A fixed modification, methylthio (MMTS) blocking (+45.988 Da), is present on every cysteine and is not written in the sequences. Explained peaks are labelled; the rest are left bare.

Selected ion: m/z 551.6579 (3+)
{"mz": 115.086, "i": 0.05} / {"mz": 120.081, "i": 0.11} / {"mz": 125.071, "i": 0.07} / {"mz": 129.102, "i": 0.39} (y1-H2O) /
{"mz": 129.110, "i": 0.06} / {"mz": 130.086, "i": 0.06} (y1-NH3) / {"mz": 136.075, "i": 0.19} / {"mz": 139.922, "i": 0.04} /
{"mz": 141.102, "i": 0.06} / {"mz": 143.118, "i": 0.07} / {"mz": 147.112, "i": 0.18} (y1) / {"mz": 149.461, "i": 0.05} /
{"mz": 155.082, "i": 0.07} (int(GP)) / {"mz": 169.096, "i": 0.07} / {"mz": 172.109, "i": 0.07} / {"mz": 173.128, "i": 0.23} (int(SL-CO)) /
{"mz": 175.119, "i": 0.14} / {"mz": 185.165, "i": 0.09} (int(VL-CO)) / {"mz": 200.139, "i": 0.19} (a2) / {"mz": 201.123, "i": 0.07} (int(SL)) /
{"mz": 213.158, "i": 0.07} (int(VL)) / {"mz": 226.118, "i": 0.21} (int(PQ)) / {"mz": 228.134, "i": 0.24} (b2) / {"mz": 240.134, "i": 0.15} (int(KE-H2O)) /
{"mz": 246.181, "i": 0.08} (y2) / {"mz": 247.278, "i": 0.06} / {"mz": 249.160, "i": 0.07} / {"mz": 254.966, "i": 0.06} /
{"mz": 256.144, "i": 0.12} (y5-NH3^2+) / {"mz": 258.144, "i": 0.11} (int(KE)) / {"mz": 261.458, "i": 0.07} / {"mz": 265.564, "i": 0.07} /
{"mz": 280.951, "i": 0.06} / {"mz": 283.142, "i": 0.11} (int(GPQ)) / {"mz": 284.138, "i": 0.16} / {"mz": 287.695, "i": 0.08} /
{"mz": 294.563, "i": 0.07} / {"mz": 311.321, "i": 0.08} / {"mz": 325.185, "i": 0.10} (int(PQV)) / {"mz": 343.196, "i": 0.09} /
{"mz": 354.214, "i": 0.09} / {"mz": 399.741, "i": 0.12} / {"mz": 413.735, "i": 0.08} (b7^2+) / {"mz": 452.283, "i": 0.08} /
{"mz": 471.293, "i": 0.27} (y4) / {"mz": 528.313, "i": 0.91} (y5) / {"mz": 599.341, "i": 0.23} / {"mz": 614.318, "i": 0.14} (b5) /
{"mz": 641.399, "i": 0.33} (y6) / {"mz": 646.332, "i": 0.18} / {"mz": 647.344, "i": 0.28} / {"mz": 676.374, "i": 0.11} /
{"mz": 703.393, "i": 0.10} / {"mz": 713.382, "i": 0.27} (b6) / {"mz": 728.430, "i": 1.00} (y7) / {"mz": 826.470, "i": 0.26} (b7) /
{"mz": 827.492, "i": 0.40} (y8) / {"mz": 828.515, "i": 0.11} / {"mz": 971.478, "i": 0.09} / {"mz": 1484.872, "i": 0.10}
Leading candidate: VQKEEVLVSLGPQVK
Reliability: 0.99
PTMs: none | Elemental formula: C74H129N19O23 | Monoisotopic mass: 1651.9509 Da | Precursor mass error: +0.6 ppm | Share of listed intensity explained: 65% | Bonds covered: 10 of 14 | Protein: 40S ribosomal protein S14 (LOC103506688, Q0PXX5) | Location: 8-22 | Taxon: Diaphorina citri | Order not shown by the fragments: V1-Q2, K3-E5, P12-Q13

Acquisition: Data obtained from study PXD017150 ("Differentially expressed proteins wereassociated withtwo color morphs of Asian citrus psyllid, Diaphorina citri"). The biological source of the sample is Diaphorina citri. Proteolysis was carried out with trypsin. Acquired on Q Exactive.